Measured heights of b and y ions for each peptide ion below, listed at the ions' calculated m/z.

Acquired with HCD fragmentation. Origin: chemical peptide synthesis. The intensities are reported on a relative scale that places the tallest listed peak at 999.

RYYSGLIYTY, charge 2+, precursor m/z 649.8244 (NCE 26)
182.081 (195) (y1)
283.129 (470) (y2)
320.172 (5) (b2)
370.690 (18) (b6(2+))
427.232 (77) (b7(2+))
446.192 (117) (y3)
483.235 (13) (b3)
508.764 (58) (b8(2+))
559.276 (195) (y4)
559.287 (195) (b9(2+))
570.267 (10) (b4)
627.289 (27) (b5)
740.373 (327) (b6)
853.457 (999) (b7)
1016.520 (642) (b8)
1117.568 (156) (b9)

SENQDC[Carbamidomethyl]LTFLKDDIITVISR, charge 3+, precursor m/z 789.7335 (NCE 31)
175.119 (145) (y1)
217.082 (753) (b2)
262.151 (133) (y2)
331.125 (145) (b3)
344.721 (19) (y6(2+))
375.235 (323) (y3)
459.183 (73) (b4)
474.303 (296) (y4)
574.210 (60) (b5)
575.351 (999) (y5)
580.338 (349) (y10(2+))
636.880 (135) (y11(2+))
688.435 (874) (y6)
710.414 (197) (y12(2+))
734.241 (13) (b6)
760.938 (364) (y13(2+))
783.841 (32) (b13(2+))
801.519 (243) (y7)
817.480 (165) (y14(2+))
897.495 (432) (y15(2+))
916.546 (209) (y8)
955.009 (759) (y16(2+))
1019.038 (260) (y17(2+))
1031.573 (575) (y9)
1076.059 (678) (y18(2+))
1159.668 (292) (y10)
1272.752 (148) (y11)
1419.821 (75) (y12)
1520.868 (62) (y13)
1566.674 (20) (b13)

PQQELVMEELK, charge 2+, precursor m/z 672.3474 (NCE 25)
147.113 (129) (y1)
226.119 (705) (b2)
260.197 (192) (y2)
354.177 (217) (b3)
389.239 (78) (y3)
483.220 (188) (b4)
518.282 (108) (y4)
559.792 (10) (y9(2+))
596.304 (137) (b5)
623.821 (170) (y10(2+))
649.323 (324) (y5)
695.372 (162) (b6)
748.391 (266) (y6)
826.413 (50) (b7)
861.475 (226) (y7)
955.455 (65) (b8)
990.518 (336) (y8)
1084.498 (149) (b9)
1118.576 (999) (y9)
1197.582 (44) (b10)
1246.635 (117) (y10)

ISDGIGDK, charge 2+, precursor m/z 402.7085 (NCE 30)
147.113 (264) (y1)
201.123 (173) (b2)
262.140 (85) (y2)
319.161 (396) (y3)
346.167 (20) (y7(2+))
373.172 (34) (b4)
432.245 (92) (y4)
489.267 (387) (y5)
604.294 (386) (y6)
691.326 (999) (y7)

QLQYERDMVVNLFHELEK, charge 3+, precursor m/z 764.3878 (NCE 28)
147.113 (293) (y1)
242.150 (309) (b2)
276.155 (134) (y2)
328.174 (25) (y5(2+))
370.208 (137) (b3)
389.239 (172) (y3)
401.708 (87) (y6(2+))
458.250 (122) (y7(2+))
467.225 (83) (b7(2+))
515.272 (409) (y8(2+))
518.282 (221) (y4)
532.745 (311) (b8(2+))
564.806 (376) (y9(2+))
582.279 (347) (b9(2+))
614.340 (21) (y10(2+))
631.814 (153) (b10(2+))
655.341 (536) (y5)
688.835 (208) (b11(2+))
737.374 (70) (y12(2+))
745.377 (162) (b12(2+))
802.409 (935) (y6)
815.424 (115) (y13(2+))
879.946 (123) (y14(2+))
887.441 (30) (b14(2+))
915.493 (356) (y7)
933.442 (77) (b7)
951.962 (102) (b15(2+))
961.477 (542) (y15(2+))
1008.504 (140) (b16(2+))
1025.507 (999) (y16(2+))
1029.536 (868) (y8)
1064.483 (367) (b8)
1073.025 (196) (b17(2+))
1082.049 (203) (y17(2+))
1128.605 (415) (y9)
1163.551 (306) (b9)
1227.673 (64) (y10)
1262.620 (121) (b10)
1376.663 (27) (b11)

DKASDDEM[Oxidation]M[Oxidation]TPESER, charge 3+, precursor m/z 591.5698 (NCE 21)
309.148 (328) (y5(2+))
359.672 (65) (y6(2+))
391.194 (50) (y3)
402.198 (47) (b4)
433.190 (59) (y7(2+))
454.669 (172) (b8(2+))
506.707 (138) (y8(2+))
528.186 (242) (b9(2+))
578.710 (375) (b10(2+))
617.289 (999) (y5)
718.337 (188) (y6)
761.295 (86) (b7)
765.290 (61) (y13(2+))
865.372 (99) (y7)
908.330 (107) (b8)
1156.413 (70) (b10)

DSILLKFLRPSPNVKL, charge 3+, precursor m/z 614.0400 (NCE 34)
132.102 (192) (y1)
203.066 (347) (b2)
260.197 (697) (y2)
316.150 (999) (b3)
359.265 (56) (y3)
429.234 (565) (b4)
455.777 (17) (y8(2+))
473.308 (12) (y4)
512.319 (24) (y9(2+))
542.318 (95) (b5)
543.837 (109) (b9(2+))
570.361 (102) (y5)
585.853 (149) (y10(2+))
635.880 (136) (b11(2+))
649.901 (436) (y11(2+))
670.413 (23) (b6)
706.443 (507) (y12(2+))
741.427 (754) (b13(2+))
762.985 (369) (y13(2+))
790.962 (191) (b14(2+))
817.482 (42) (b7)
819.527 (58) (y14(2+))
855.009 (45) (b15(2+))
910.547 (33) (y8)
930.566 (17) (b8)
1023.631 (48) (y9)
1086.667 (51) (b9)
1170.699 (102) (y10)
1298.794 (33) (y11)
1411.878 (14) (y12)
1481.848 (40) (b13)

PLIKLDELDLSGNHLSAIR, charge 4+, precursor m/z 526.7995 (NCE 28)
175.119 (71) (y1)
211.144 (241) (b2)
324.228 (43) (b3)
340.721 (128) (b6(2+))
348.711 (97) (y6(2+))
356.537 (31) (y10(3+))
359.240 (49) (y3)
405.242 (130) (b7(2+))
405.733 (75) (y7(2+))
432.574 (29) (y12(3+))
434.243 (178) (y8(2+))
446.272 (450) (y4)
461.784 (130) (b8(2+))
477.759 (787) (y9(2+))
515.947 (258) (b14(3+))
519.297 (490) (b9(2+))
534.301 (656) (y10(2+))
553.642 (97) (b15(3+))
559.356 (242) (y5)
565.407 (37) (b5)
575.840 (56) (b10(2+))
591.815 (999) (y11(2+))
594.323 (205) (y16(3+))
619.356 (32) (b11(2+))
632.018 (662) (y17(3+))
648.357 (271) (y12(2+))
669.713 (481) (y18(3+))
696.415 (40) (y6)
704.888 (70) (b13(2+))
712.878 (141) (y13(2+))
770.392 (143) (y14(2+))
773.417 (55) (b14(2+))
809.477 (156) (b7)
826.934 (154) (y15(2+))
890.981 (36) (y16(2+))
922.561 (39) (b8)
954.512 (35) (y9)
1037.588 (136) (b9)

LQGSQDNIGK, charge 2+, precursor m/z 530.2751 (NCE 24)
147.113 (7) (y1)
204.134 (82) (y2)
242.150 (479) (b2)
299.171 (39) (b3)
317.218 (14) (y3)
386.203 (8) (b4)
431.261 (17) (y4)
473.733 (169) (y9(2+))
546.288 (34) (y5)
629.289 (5) (b6)
674.347 (32) (y6)
743.332 (5) (b7)
761.379 (48) (y7)
818.400 (999) (y8)
856.416 (28) (b8)
913.437 (4) (b9)
946.459 (21) (y9)